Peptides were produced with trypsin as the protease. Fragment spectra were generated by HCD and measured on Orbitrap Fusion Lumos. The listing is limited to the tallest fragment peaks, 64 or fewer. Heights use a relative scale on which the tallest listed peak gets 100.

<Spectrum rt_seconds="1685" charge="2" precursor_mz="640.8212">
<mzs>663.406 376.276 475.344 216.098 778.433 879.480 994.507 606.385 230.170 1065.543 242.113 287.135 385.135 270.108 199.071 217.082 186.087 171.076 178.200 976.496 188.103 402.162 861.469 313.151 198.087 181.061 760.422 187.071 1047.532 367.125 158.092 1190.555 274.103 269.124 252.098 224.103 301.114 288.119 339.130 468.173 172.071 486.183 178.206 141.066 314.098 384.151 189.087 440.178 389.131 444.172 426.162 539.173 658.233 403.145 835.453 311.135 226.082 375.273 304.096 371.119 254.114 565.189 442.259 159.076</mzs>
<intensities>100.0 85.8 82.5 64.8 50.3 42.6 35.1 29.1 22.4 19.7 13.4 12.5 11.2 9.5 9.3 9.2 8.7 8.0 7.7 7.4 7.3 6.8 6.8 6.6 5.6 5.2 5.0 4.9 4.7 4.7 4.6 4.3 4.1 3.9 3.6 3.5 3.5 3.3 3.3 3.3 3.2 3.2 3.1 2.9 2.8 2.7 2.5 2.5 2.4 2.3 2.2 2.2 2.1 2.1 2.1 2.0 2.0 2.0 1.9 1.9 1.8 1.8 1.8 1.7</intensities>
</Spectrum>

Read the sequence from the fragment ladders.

Precursor m/z 640.8212, charge 2+, neutral mass 1279.628 Da.

We read the y series from the C-terminus, starting from water plus a proton (19.018):
y1 376.276: +357.258 = K(+229.16)
y2 475.344: +99.068 = V
y3 606.385: +131.041 = M
y4 663.406: +57.021 = G
y5 778.433: +115.027 = D
y6 879.480: +101.047 = T
y7 994.507: +115.027 = D
y8 1065.543: +71.036 = A
Subtract the last y ion from the whole peptide (MH+): 215.09 = a mass that would fit N + T, or Q + S

b series, read from the N-terminus, beginning at a proton (1.007):
b2 216.098: +215.091 = a mass that would fit N + T, or Q + S
b3 287.135: +71.037 = A
b4 402.162: +115.027 = D

Result: [gap 215.091]ADTDGMVK(+229.16), incomplete where a mass is shown.

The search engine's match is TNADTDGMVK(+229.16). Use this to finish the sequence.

Gap 215.091 -> TN (215.091)
Calculated mass 1279.628 Da; observed 1279.628 Da.

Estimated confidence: 0.99
Ion assignments: 376.276 y1 | 475.344 y2 | 606.385 y3 | 663.406 y4 | 778.433 y5 | 879.480 y6 | 994.507 y7 | 1065.543 y8 | 216.098 b2 | 287.135 b3 | 402.162 b4 | 760.422 y5-H2O | 861.469 y6-H2O | 976.496 y7-H2O | 1047.532 y8-H2O | 198.087 b2-H2O | 199.071 b2-NH3 | 269.124 b3-H2O | 270.108 b3-NH3 | 384.151 b4-H2O | 385.135 b4-NH3 | 486.183 b5-NH3 | 658.233 b7-NH3 | 188.103 a2 | 158.092 internal-NA-CO | 159.076 internal-AD-CO | 186.087 internal-NA | 187.071 internal-AD | 189.087 internal-DT-CO | 217.082 internal-DT | 274.103 internal-TDG | 288.119 internal-ADT | 301.114 internal-NAD | 304.096 internal-DGM | 389.131 internal-DTDG | 403.145 internal-ADTD | 230.170 intact tag